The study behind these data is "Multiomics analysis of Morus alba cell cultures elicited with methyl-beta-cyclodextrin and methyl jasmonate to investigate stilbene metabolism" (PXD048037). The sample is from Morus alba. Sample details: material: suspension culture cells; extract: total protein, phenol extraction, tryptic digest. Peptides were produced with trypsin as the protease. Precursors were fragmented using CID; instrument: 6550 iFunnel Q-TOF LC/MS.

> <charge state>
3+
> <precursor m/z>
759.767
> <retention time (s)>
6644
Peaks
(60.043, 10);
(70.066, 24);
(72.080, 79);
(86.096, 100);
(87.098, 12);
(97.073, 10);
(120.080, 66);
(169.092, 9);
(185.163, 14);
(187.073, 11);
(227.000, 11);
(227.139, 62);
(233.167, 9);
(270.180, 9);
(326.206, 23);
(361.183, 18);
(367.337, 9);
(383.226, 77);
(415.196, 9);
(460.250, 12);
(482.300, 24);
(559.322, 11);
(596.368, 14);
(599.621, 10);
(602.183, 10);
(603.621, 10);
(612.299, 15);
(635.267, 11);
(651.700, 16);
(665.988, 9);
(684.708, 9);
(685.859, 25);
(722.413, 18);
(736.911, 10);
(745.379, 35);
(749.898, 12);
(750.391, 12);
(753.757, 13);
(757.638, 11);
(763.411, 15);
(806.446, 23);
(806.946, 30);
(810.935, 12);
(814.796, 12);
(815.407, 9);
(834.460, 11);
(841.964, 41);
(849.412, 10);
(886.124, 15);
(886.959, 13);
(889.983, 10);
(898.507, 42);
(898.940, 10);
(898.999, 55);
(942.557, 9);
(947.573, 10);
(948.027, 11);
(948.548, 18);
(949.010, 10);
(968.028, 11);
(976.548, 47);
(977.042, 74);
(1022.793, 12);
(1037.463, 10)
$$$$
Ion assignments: 685.859 -> y12++; 749.898 -> y13++ +Q; 806.446 -> y14++ +L; 841.964 -> y15++ +A; 898.507 -> y16++ +L; 948.027 -> y17++ +V; 976.548 -> y18++ +G; 227.139 -> b2+ +[Acetyl]-AL; 326.206 -> b3+ +V; 383.226 -> b4+ +G; 482.300 -> b5+ +V; 948.548 -> y8-NH3+; 889.983 -> y16-NH3++; 968.028 -> y18-NH3++; 947.573 -> b10-NH3+; 753.757 -> p-H2O+++; 270.180 -> int(LVG); 72.080 -> immonium V; 86.096 -> immonium L/I; 120.080 -> immonium F; 87.098 -> immonium L/I isotope; 806.946 -> y14++ isotope; 977.042 -> y18++ isotope
Rank 1: [Acetyl]-ALVGVLALQGSFNEHIAALRR
Assignment confidence: 0.90
Modifications: acetylation on the N-terminus
Elemental formula: C102H169N31O28
Explained intensity: 60%
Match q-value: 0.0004
Protein match: glutaminase (L484_007670, W9RH61)
Observed mass: 2276.279 Da
Residues the ladder does not order: A1-L2, G10-R21